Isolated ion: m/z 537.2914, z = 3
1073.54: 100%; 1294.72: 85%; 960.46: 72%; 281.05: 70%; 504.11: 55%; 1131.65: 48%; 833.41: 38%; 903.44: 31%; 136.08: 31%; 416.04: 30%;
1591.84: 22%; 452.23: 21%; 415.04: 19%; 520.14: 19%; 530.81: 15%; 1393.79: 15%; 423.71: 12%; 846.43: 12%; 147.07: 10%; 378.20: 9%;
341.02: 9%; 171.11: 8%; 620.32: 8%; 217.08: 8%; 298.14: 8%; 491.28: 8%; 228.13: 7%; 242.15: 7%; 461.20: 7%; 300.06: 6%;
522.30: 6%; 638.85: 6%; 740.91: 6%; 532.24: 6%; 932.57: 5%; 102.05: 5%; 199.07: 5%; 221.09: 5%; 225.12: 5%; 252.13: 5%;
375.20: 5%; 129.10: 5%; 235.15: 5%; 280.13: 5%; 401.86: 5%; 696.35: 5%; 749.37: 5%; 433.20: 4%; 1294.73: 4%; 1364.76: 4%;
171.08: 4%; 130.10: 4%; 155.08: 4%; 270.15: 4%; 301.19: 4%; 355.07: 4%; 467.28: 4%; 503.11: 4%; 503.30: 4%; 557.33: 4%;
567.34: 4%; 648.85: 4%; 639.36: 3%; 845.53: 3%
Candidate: ESVYAQSITKKPMK [likely]; alternatively ESVYAQSLTKKPMK [unlikely]
I/L variants: identical fragment masses.
Neutral mass: 1608.852 Da
Explained peaks under the best match: 102.05 is a1, 129.10 is y1-H2O, 136.08 is Imm-Y, 199.07 is b2-H2O, 217.08 is b2, 298.14 is b3-H2O, 375.20 is y3, 461.20 is b4-H2O, 503.30 is y4, 522.30 is y9-NH3^2, 530.81 is y9^2, 532.24 is b5-H2O, 557.33 is y10-H2O^2, 638.85 is y11-H2O^2, 740.91 is y13^2, 845.53 is y7, 932.57 is y8, 1131.65 is y10, 1294.72 is y11, 1393.79 is y12

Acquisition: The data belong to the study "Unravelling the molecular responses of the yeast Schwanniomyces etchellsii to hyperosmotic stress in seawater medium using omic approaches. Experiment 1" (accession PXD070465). Sample conditions: organism: Schwanniomyces etchellsii; strain: CECT 11406; material: yeast cells. Proteolytic enzyme: trypsin. Data acquired on TripleTOF 6600+.